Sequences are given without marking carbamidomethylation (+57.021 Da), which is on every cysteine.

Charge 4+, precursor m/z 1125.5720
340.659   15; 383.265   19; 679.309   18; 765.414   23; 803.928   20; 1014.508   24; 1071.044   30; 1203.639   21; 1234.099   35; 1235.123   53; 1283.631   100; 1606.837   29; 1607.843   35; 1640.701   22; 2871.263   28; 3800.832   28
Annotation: 765.414 = y6+ | 1283.631 = y11+ | 1606.837 = y14+ | 803.928 = y14++ | 1071.044 = b18++ | 1234.099 = b21++ | 1607.843 = y14+ isotope
Proposed sequence: AKPGPQDIIERPFYDLWNPDNPLDTPLIGQDAFFLEQTK 60%
Neutral mass: 4498.259 Da

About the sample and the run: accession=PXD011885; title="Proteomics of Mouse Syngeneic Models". The sample analysed here came from Mus musculus. Sample details: strain: CT26; tumor type: colorectal cancer; extract: membrane-enriched fraction. Cleaved with trypsin. Spectra were acquired by HCD fragmentation; the instrument was Q Exactive.